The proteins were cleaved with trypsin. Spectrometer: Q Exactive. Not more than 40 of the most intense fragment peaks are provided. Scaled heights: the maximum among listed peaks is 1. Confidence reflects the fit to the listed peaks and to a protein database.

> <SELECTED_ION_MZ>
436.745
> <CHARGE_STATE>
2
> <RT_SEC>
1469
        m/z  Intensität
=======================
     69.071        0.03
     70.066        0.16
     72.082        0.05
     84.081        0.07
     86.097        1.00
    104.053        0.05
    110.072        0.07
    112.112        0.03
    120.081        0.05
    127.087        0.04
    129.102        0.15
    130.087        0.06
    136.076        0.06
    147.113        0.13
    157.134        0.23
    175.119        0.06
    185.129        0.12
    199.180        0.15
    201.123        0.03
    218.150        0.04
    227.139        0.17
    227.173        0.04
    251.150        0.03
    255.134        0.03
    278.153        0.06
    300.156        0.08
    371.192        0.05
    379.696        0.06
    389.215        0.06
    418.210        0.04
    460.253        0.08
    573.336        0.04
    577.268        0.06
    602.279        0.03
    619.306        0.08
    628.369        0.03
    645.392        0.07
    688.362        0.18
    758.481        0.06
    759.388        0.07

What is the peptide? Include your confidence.
LADLAGGQK (0.99)

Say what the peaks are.
84.081 → immonium K-NH3
86.097 → immonium L/I
129.102 → y1-H2O
130.087 → y1-NH3
147.113 → y1
157.134 → a2
185.129 → b2
300.156 → b3
371.192 → int(ADLA)
389.215 → y4
460.253 → y5
573.336 → y6
688.362 → y7

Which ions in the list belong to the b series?
b2 and b3.